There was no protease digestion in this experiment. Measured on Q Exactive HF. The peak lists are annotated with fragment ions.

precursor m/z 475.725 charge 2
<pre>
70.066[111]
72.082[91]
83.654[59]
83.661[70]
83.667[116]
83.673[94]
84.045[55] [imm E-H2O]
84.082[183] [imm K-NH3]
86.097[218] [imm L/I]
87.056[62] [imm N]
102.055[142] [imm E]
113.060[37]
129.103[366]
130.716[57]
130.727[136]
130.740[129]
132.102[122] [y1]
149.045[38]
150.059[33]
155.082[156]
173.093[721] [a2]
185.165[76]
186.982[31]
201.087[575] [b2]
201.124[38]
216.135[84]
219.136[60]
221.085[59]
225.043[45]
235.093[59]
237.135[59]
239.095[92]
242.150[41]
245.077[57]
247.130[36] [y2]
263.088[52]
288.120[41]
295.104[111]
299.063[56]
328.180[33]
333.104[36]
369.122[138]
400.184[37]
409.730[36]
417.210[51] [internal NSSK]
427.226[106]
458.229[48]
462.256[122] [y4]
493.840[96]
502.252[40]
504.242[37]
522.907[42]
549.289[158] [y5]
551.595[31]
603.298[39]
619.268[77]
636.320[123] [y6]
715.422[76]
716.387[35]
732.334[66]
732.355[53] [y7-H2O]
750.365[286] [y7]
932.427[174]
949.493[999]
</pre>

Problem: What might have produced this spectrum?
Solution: AENSSKSDL
ID confidence: firm

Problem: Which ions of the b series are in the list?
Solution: b2.

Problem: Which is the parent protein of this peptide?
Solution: U3 small nucleolar ribonucleoprotein protein MPP10 (MPHOSPH10, O00566), residues 152 to 160.